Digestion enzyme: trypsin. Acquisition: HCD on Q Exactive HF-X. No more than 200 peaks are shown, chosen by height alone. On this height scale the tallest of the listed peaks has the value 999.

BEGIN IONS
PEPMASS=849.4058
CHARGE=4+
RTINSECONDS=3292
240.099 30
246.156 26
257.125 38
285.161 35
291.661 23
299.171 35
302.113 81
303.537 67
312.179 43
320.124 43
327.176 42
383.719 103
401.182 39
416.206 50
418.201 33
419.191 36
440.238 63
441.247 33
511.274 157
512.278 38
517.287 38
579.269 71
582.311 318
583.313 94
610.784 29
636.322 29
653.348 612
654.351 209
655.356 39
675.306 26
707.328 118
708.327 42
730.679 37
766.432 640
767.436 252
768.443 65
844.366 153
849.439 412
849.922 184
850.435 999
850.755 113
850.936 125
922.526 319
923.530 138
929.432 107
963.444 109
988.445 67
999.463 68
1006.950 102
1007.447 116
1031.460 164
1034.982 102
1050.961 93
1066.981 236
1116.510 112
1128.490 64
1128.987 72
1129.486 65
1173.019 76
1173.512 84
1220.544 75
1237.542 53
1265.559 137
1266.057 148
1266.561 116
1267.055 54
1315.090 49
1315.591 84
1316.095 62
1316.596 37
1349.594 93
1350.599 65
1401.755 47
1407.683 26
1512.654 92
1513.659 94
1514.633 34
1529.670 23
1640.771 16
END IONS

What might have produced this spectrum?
{"RQMYQQQQEEYKDWASSSAQGVIAAAQHR": "confident, 99%"}

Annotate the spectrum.
257.125 int. QQ, 291.661 y5(2+), 302.113 int. DW, 312.179 y2, 327.176 y6(2+), 383.719 y7(2+), 416.206 b3, 418.201 b6(2+), 440.238 y3, 511.274 y4, 512.278 y4+i, 517.287 y10-NH3(2+), 579.269 b4, 582.311 y5, 583.313 y5+i, 610.784 b9(2+), 636.322 y6-NH3, 653.348 y6, 654.351 y6+i, 655.356 y6+2i, 675.306 b10(2+), 707.328 b5, 708.327 b5+i, 766.432 y7, 767.436 y7+i, 768.443 y7+2i, 922.526 y9, 923.530 y9+i, 963.444 b7, 1006.950 b15(2+), 1007.447 b15(2+)+i, 1128.490 b18-H2O(2+), 1128.987 b18-H2O(2+)+i, 1129.486 b18-H2O(2+)+2i, 1173.019 b19(2+), 1173.512 b19(2+)+i, 1220.544 b9, 1265.559 b21(2+), 1266.057 b21(2+)+i, 1266.561 b21(2+)+2i, 1267.055 b21(2+)+3i, 1315.090 b22(2+), 1315.591 b22(2+)+i, 1316.095 b22(2+)+2i, 1316.596 b22(2+)+3i, 1349.594 b10, 1350.599 b10+i, 1512.654 b11, 1513.659 b11+i, 1640.771 b12

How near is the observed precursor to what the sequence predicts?
The calculated m/z equals 849.4050; accordingly, the error equals +0.9 ppm.

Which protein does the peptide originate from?
Transcription factor 20 (Tcf20, Q9EPQ8), residues 1115 to 1143.